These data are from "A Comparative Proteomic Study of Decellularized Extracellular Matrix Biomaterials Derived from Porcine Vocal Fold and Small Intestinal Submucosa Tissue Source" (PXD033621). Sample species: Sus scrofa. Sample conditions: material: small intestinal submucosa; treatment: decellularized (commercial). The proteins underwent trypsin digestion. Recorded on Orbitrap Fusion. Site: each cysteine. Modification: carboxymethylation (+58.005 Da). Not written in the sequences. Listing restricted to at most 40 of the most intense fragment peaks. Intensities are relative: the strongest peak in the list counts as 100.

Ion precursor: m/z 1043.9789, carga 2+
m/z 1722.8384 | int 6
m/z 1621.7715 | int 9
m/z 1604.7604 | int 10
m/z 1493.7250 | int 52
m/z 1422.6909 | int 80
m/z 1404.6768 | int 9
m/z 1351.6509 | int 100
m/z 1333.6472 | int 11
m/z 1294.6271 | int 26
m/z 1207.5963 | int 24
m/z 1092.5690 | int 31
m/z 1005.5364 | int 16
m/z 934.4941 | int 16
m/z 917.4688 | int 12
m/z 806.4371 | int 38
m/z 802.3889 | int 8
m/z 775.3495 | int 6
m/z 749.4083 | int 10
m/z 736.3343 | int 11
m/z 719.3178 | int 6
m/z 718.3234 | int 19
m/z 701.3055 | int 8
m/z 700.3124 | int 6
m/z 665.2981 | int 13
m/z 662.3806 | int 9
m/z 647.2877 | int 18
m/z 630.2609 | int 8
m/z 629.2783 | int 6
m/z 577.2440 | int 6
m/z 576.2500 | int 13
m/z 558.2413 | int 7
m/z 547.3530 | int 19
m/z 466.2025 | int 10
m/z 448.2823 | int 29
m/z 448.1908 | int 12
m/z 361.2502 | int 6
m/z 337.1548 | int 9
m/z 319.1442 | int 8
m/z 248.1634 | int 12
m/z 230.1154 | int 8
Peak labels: y2 +TK (248.16) | y3 +L (361.25) | y4 +S (448.28) | y5 +V (547.35) | y6 +D (662.38) | y7 +S (749.41) | y8 +G (806.44) | y9 +Q (934.49) | y10 +A (1005.54) | y11 +S (1092.57) | y12 +D (1207.60) | y13 +S (1294.63) | y14 +G (1351.65) | y15 +A (1422.69) | y16 +A (1493.73) | y18 +TQ (1722.84) | b5 (466.20) | b7 +QA (665.30) | b8 +A (736.33) | y9-17 (917.47) | y14-18 (1333.65) | y15-18 (1404.68) | y17-17 (1604.76) | y17-18^2+ (802.39) | b5-18 (448.19) | b6-18 (576.25) | b7-18 (647.29) | b8-18 (718.32) | b9-18 (775.35) | TQ internal (230.12)
ID: GGSYTQAAGSDSAQGSDVSLTK
P(correct): 0.99
PTMs: none
Molecular formula: C84H135N25O37
Mass error: -0.9 ppm
Intensity explained: 90%
Backbone bonds with an ion: 17 of 21
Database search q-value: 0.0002